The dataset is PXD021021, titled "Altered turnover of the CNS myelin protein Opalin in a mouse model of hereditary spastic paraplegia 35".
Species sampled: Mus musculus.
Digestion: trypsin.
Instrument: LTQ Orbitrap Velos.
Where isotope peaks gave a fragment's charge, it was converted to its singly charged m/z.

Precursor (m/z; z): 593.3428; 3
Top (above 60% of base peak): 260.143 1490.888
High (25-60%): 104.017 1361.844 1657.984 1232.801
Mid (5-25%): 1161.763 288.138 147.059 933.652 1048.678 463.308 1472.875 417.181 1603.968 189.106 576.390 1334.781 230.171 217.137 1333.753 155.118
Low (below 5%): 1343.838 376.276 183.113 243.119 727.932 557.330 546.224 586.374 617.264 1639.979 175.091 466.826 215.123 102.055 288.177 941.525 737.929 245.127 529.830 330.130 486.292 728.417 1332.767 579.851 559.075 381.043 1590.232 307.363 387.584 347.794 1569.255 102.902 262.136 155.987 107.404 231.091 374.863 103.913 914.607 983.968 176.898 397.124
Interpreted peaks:
mz,ion
102.055,E immonium
147.059,a1
230.171,tag ion
260.143,a2
288.138,b2
330.130,int. EEA
376.276,y1
417.181,b3
463.308,y2
546.224,b4
576.390,y3
586.374,int. IDK(tmt)
617.264,b5
933.652,y4
1048.678,y5
1161.763,y6
1232.801,y7
1343.838,y8-H2O
1361.844,y8
1472.875,y9-H2O
1490.888,y9
1603.968,y10
Suggested sequence: C(pam)IEEAIDK(tmt)LSK(tmt) - very high, 99%
Mods: propionamide on C1, a TMT 6/10/11-plex tag on K8 and a TMT 6/10/11-plex tag on K11
Error: +0.3 ppm
Bond coverage: 10 of 10
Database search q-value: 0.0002